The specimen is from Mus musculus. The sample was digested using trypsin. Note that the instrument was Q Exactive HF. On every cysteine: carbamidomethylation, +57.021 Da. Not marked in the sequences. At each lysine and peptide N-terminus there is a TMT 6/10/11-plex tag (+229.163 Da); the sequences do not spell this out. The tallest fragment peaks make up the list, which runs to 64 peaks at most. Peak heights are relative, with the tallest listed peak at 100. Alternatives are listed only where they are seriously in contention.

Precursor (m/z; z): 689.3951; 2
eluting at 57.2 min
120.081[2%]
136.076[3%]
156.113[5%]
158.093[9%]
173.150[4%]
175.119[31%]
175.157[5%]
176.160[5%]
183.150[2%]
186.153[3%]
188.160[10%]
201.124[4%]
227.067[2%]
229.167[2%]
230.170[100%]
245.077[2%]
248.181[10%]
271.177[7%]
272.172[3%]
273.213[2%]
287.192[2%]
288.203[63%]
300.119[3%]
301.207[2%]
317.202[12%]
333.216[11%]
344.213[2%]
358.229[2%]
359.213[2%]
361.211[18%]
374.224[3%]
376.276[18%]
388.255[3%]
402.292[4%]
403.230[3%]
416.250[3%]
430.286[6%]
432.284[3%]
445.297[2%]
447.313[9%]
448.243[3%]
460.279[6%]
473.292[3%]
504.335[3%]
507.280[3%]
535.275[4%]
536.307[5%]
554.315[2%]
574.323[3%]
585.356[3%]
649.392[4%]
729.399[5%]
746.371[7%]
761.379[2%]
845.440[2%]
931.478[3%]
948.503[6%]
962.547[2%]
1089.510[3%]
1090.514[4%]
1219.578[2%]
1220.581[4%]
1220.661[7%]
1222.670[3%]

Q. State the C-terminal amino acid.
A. Lysine (K).

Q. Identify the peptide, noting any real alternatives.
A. MSSPLADAK
Estimated confidence: 0.99

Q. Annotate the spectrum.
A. 230.170 = intact tag, 376.276 = y_1, 361.211 = b_1, 333.216 = a_1, 447.313 = y_2, 430.286 = y_2-NH3, 535.275 = b_3, 931.478 = b_7, 448.243 = b_2, 507.280 = a_3

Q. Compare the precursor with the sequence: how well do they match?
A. Since the calculated m/z is 689.3942, the error works out to +1.2 ppm.

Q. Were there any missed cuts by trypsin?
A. Count: 0.

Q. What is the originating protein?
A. Nuclear pore complex protein Nup153 (Nup153, E9Q3G8), residues 319 to 327.